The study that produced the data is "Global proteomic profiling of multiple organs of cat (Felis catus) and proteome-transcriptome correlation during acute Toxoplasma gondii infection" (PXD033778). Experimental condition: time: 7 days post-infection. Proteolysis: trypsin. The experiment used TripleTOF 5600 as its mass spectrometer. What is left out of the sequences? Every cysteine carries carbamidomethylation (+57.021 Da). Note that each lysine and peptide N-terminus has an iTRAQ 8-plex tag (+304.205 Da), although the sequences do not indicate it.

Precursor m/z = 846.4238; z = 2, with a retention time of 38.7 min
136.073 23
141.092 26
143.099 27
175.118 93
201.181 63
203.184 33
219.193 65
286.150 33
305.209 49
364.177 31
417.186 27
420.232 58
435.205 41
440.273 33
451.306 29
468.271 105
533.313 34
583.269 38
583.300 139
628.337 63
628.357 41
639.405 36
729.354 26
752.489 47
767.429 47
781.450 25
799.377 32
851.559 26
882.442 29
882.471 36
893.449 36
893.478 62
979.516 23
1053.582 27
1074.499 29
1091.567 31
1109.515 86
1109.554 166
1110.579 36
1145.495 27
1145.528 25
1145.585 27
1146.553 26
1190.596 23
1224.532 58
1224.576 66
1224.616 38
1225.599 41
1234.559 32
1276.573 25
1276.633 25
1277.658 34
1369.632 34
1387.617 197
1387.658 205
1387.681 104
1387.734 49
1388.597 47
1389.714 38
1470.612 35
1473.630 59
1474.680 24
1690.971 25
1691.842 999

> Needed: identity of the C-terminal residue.
Arginine, i.e. R.

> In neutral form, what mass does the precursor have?
1690.833 Da, from (m/z − 1.00728) × 2.

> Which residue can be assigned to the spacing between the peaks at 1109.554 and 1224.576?
A gap of 115.022 fits aspartate (D), residue mass 115.027.

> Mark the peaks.
y1+ at 175.118; y7+ at 893.478; y9+ at 1109.554; y10+ at 1224.576; b1+ at 468.271; b2+ at 583.300; b4+ at 799.377; b6+ at 1074.499; b7+ at 1145.528; b8+ at 1276.573; y2-NH3+ at 286.150; a1+ at 440.273; Imm-Y at 136.073; cleaved tag at 305.209

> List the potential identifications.
YDSEFQAMLQR 99%

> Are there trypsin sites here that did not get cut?
No, none.

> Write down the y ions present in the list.
y1, y7, y9 and y10.